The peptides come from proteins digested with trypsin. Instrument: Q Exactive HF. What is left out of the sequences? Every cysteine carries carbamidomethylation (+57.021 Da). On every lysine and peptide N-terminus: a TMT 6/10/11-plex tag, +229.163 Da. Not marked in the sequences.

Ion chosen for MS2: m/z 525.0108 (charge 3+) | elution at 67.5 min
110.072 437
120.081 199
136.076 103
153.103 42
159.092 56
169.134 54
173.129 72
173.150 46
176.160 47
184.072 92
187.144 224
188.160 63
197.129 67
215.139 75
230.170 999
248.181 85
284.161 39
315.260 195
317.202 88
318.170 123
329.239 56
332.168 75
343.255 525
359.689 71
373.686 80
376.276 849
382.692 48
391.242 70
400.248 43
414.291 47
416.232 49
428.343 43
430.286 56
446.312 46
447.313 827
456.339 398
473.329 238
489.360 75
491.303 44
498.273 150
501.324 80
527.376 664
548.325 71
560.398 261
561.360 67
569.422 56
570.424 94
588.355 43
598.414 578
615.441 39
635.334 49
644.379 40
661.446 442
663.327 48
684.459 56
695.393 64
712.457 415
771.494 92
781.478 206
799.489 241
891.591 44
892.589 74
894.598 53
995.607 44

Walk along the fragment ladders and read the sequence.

Neutral precursor mass: 1572.011 Da, from m/z 525.0108 at charge 3+.

y series read C-terminus first; origin at water plus a proton (19.018):
y1 376.276: +357.258 = K(+229.16)
y2 447.313: +71.037 = A
y3 560.398: +113.085 = L/I
y4 661.446: +101.048 = T
Spacing between the final y ion and MH+: 911.57 = an open gap

The b-ion series, read from the N-terminus, with a start of 1.007 (one proton):
b1 343.255: +342.248 = L/I with the terminal +229.16
b2 456.339: +113.084 = L/I
b3 527.376: +71.037 = A
b4 598.414: +71.038 = A
b5 712.457: +114.043 = N
b6 799.489: +87.032 = S

Given the precursor mass, the b ion at 799.489 and the y ion at 661.446 break bonds that are 113.09 apart: L/I

The matched peptide reads IIAANSITLAK and has a calculated mass of 1572.002 Da. These steps cannot tell L from I.

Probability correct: 0.99
Ion assignments: 187.144: internal-IT-CO, 197.129: internal-IT-H2O, 215.139: internal-IT, 230.170: intact tag, 315.260: a1, 343.255: b1, 376.276: y1, 428.343: a2, 430.286: y2-NH3, 447.313: y2, 456.339: b2, 527.376: b3, 560.398: y3, 598.414: b4, 661.446: y4, 684.459: a5, 712.457: b5, 771.494: a6, 781.478: b6-H2O, 799.489: b6, 995.607: b8-H2O